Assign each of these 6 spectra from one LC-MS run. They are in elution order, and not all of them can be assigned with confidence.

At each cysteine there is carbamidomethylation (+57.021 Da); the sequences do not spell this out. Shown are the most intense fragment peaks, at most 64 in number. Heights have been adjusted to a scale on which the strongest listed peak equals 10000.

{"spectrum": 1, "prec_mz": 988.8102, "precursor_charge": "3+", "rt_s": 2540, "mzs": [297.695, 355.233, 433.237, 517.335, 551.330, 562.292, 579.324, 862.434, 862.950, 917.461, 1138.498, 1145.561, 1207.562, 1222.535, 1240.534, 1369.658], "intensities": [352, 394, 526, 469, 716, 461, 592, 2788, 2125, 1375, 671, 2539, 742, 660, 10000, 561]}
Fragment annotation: 579.32: y4, 862.95: y13++, 1240.53: b10, 562.29: y4-NH3, 1222.54: b10-H2O
Putative IDs: {"LQEDLQSEHCQYLQDLEQKFREK": 0.60, "other": 0.40}

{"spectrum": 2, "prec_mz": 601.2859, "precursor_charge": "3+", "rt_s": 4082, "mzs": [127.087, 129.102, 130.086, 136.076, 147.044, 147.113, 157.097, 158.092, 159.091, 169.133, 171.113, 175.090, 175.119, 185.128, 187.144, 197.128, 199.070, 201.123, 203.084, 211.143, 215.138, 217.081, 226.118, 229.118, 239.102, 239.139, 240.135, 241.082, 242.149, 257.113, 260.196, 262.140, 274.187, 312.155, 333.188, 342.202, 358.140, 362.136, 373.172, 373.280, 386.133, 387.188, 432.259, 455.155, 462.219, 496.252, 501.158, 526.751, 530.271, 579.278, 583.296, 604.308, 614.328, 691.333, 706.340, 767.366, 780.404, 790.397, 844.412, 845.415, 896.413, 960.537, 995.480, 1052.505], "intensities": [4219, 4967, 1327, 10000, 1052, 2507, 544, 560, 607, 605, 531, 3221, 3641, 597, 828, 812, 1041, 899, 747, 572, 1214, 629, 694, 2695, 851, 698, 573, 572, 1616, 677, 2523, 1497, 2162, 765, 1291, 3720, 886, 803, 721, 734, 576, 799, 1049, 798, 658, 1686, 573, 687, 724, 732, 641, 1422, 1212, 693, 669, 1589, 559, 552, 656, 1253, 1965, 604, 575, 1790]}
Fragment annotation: none made
Putative IDs: none found

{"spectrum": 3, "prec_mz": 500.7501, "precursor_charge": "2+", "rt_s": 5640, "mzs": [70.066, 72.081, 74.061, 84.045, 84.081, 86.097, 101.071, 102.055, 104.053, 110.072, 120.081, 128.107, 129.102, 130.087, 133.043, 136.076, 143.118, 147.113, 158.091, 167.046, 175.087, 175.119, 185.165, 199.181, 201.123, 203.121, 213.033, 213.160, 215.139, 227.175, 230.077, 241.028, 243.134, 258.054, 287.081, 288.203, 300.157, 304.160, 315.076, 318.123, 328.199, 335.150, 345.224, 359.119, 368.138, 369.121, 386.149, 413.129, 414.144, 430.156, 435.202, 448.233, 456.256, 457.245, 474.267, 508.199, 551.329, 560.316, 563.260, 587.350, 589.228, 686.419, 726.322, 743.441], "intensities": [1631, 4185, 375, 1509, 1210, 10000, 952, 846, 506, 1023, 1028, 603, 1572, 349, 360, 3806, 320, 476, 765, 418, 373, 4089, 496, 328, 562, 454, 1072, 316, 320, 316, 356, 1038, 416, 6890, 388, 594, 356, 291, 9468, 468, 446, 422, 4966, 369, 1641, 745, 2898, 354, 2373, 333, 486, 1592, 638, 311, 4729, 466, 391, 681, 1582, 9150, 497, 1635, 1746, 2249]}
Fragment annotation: none made
Putative IDs: no reliable match

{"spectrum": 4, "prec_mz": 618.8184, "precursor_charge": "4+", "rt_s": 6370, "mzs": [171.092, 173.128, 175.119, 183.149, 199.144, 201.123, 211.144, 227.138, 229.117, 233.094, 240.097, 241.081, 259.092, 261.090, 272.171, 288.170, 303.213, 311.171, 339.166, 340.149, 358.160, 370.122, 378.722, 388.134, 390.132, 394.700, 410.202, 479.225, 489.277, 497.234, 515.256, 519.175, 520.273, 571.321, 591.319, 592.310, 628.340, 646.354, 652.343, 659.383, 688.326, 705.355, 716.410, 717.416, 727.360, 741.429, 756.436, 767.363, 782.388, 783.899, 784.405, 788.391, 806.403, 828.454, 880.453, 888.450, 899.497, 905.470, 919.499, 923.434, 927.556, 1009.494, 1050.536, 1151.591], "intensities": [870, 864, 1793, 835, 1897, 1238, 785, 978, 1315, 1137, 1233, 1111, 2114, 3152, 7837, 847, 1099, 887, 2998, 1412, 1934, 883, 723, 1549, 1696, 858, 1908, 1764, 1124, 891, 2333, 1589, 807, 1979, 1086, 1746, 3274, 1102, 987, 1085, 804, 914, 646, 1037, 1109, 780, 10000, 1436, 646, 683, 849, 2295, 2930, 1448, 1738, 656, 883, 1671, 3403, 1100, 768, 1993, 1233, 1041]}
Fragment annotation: none made
Putative IDs: no peptide assigned

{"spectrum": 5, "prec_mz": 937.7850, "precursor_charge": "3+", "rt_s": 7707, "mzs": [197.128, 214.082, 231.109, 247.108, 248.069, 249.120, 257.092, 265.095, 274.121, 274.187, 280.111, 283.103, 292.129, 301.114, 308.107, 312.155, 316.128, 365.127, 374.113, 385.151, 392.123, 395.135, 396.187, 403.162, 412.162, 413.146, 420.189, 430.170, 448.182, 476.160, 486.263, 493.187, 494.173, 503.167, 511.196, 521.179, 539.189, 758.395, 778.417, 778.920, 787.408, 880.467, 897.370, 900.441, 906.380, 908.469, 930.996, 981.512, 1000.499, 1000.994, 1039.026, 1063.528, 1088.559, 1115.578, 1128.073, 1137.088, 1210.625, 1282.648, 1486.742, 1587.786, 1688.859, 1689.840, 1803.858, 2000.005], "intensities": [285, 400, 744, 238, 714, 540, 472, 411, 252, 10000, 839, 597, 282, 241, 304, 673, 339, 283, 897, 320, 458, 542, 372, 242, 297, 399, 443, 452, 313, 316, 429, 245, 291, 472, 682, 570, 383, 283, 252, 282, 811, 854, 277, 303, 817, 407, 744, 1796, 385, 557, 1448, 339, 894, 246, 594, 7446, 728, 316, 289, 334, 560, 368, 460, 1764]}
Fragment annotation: 274.19: y2 +VR, 486.26: y4 +PD, 778.42: y14++, 880.47: y16++ +GF, 931.00: y17++ +T, 981.51: y18++ +T, 1039.03: y19++ +D, 1088.56: y20++ +V, 1137.09: y21++ +P, 1210.63: y22++ +F, 392.12: b4, 539.19: b5 +F, 1128.07: y21-H2O++, 214.08: b3-H2O, 374.11: b4-H2O, 521.18: b5-H2O, 511.20: a5, 197.13: internal PV, 248.07: internal SC, 274.12: internal GFS-H2O, 280.11: internal CF-CO, 292.13: internal GFS, 308.11: internal CF, 312.16: internal PVD, 395.14: internal SCF, 778.92: y14++ isotope
Putative IDs: {"GSSCFPVDTTGFSLHSAIYAARPDVR": 0.90}
Modifications: only the fixed ones | Elemental formula: C123H187N35O39S | Monoisotopic mass: 2810.3446 Da | Source protein: Beta-adducin (Add2, Q9QYB8) | Position in protein: 198-223

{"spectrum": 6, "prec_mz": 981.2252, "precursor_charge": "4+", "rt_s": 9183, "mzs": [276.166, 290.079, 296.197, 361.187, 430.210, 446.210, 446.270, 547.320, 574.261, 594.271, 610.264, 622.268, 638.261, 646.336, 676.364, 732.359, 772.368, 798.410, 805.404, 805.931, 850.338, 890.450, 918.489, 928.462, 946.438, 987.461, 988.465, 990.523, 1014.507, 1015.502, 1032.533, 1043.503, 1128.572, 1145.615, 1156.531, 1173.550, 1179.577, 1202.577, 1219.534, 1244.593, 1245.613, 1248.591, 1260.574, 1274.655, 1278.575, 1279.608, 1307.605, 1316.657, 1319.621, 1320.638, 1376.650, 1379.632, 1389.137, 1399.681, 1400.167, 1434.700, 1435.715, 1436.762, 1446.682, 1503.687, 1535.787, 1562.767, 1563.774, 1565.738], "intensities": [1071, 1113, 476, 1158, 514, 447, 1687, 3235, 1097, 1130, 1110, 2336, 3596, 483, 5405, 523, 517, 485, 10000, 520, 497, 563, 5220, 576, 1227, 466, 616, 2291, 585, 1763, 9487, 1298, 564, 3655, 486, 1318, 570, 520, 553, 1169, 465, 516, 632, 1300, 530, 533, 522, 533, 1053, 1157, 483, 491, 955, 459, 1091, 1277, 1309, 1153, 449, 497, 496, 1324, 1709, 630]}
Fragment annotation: 276.17: y2 +TR, 446.27: y4 +GL, 547.32: y5 +T, 676.36: y6 +E, 805.40: y7 +E, 918.49: y8 +L, 1032.53: y9 +N, 1145.62: y10 +L, 1274.66: y11 +E, 1434.70: y12 +C, 1565.74: y13 +M, 638.26: b5, 850.34: b7 +PD, 805.93: b14++, 1244.59: b22++, 1389.14: b24++ +CE, 1015.50: y9-NH3, 574.26: b5-CH4SO, 610.26: a5, 290.08: internal CE, 1435.72: y12 isotope
Putative IDs: {"[-17.0265]-QM[+15.9949]ELHPDKPPILLVAGKDDMEMCELNLEETGLTR": 0.90}
Modifications: cyclisation to pyroglutamate on the N-terminus and oxidation on M2 | Elemental formula: C167H273N43O57S4 | Monoisotopic mass: 3920.8668 Da | Source protein: Unconventional myosin-VI (Myo6, Q64331) | Position in protein: 1182-1215

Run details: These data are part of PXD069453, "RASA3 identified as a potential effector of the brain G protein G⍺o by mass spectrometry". The material is from Mus musculus. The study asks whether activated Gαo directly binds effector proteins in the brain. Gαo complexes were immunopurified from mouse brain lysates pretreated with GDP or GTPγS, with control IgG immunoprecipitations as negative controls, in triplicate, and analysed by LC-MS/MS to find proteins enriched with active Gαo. Experimental condition: material: whole brain lysate immunoprecipitate; treatment: anti-Gαo IP, GTPγS; dose: 100 µM nucleotide; extract: gel plug in-gel tryptic digest. The protease here was trypsin. Analysis was carried out on Q Exactive Plus.